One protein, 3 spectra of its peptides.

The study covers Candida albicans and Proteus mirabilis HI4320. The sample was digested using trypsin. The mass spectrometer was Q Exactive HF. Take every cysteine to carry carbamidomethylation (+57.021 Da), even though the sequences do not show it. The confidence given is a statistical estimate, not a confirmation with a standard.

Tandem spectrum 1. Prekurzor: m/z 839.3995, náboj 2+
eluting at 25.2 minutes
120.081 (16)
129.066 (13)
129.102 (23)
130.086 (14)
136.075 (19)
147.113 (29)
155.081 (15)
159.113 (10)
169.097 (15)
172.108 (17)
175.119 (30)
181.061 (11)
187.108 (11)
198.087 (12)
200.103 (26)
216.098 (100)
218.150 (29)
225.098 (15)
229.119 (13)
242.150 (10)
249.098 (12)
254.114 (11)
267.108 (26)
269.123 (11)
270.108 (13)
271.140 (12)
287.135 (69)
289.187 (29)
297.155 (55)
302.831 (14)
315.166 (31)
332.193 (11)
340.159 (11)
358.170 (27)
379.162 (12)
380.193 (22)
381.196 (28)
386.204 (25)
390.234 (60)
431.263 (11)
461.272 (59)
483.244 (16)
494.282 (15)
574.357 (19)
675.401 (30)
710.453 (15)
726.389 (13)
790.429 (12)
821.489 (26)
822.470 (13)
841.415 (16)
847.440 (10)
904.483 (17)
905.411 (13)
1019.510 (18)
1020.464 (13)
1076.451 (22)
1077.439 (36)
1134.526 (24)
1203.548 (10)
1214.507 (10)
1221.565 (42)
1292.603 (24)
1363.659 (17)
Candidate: VSQAASN[Deamidated]DNDTLATAAK
P(correct): 0.98
Fragment assignments: 147.113 -> y1; 218.150 -> y2; 289.187 -> y3; 390.234 -> y4; 461.272 -> y5; 574.357 -> y6; 675.401 -> y7; 790.429 -> y8; 904.483 -> y9; 1019.510 -> y10; 1134.526 -> y11; 1221.565 -> y12; 1292.603 -> y13; 187.108 -> b2; 315.166 -> b3; 386.204 -> b4; 129.102 -> y1-H2O; 130.086 -> y1-NH3; 1203.548 -> y12-H2O; 169.097 -> b2-H2O; 297.155 -> b3-H2O; 159.113 -> a2; 172.108 -> internal QA-CO; 198.087 -> internal SQ-H2O; 200.103 -> internal QA; 216.098 -> internal SQ; 269.123 -> internal SQA-H2O; 271.140 -> internal QAA; 287.135 -> internal SQA; 358.170 -> internal SQAA

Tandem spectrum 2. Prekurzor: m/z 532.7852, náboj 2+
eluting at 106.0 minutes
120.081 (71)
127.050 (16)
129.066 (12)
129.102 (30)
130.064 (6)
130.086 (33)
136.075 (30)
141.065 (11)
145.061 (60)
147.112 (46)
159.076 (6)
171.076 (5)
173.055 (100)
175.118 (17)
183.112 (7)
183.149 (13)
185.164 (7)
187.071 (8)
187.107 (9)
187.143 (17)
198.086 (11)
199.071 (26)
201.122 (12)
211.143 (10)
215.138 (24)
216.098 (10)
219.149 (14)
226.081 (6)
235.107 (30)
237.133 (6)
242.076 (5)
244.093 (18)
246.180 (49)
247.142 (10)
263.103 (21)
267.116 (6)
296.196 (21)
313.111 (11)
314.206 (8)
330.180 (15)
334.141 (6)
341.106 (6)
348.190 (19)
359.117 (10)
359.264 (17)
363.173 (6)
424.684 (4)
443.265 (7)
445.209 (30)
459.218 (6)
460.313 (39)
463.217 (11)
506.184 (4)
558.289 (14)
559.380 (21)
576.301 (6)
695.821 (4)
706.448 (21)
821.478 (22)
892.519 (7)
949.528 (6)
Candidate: N[Deamidated]GADFVTLVK
P(correct): 0.99
Fragment assignments: 147.112 -> y1; 246.180 -> y2; 359.264 -> y3; 460.313 -> y4; 559.380 -> y5; 706.448 -> y6; 821.478 -> y7; 892.519 -> y8; 949.528 -> y9; 173.055 -> b2; 244.093 -> b3; 359.117 -> b4; 506.184 -> b5; 129.102 -> y1-H2O; 130.086 -> y1-NH3; 226.081 -> b3-H2O; 341.106 -> b4-H2O; 145.061 -> a2; 216.098 -> a3; 129.066 -> internal GA; 159.076 -> internal AD-CO; 183.112 -> internal VT-H2O; 187.071 -> internal AD; 187.143 -> internal TL-CO; 201.122 -> internal VT; 215.138 -> internal TL; 219.149 -> internal FV-CO; 235.107 -> internal DF-CO; 247.142 -> internal FV; 263.103 -> internal DF; 296.196 -> internal VTL-H2O; 314.206 -> internal VTL; 330.180 -> internal FVT-H2O; 334.141 -> internal ADF; 348.190 -> internal FVT; 463.217 -> internal DFVT; 120.081 -> imm F

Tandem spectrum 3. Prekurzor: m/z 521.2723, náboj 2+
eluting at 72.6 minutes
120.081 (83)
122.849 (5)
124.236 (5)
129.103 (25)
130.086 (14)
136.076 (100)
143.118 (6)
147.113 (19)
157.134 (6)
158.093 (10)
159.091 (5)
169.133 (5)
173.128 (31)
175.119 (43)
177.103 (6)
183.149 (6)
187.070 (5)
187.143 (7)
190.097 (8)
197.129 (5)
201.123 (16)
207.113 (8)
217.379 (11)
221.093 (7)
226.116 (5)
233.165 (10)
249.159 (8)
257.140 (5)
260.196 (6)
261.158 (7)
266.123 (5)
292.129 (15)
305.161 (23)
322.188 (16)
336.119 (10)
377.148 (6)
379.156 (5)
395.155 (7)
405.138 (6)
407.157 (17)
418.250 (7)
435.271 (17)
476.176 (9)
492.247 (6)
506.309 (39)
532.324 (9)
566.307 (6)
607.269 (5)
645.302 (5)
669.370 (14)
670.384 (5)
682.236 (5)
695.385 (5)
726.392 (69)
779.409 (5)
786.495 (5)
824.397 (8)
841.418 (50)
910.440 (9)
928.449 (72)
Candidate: ISN[Deamidated]GYAIFR
P(correct): 0.99
Fragment assignments: 175.119 -> y1; 322.188 -> y2; 435.271 -> y3; 506.309 -> y4; 669.370 -> y5; 726.392 -> y6; 841.418 -> y7; 928.449 -> y8; 201.123 -> b2; 607.269 -> b6; 158.093 -> y1-NH3; 305.161 -> y2-NH3; 824.397 -> y7-NH3; 910.440 -> y8-H2O; 173.128 -> a2; 221.093 -> internal GY; 233.165 -> internal IF-CO; 261.158 -> internal IF; 292.129 -> internal GYA; 336.119 -> internal N[Deamidated]GY; 407.157 -> internal N[Deamidated]GYA; 120.081 -> imm F; 136.076 -> imm Y

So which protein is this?
Periplasmic chaperone PpiD (ppiD, B4EU57, Proteus mirabilis).

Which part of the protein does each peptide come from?
NGADFVTLVK (293-302), ISNGYAIFR (346-354), VSQAASNDNDTLATAAK (393-409).

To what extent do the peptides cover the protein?
Coverage: 36 of 625 residues, 6%.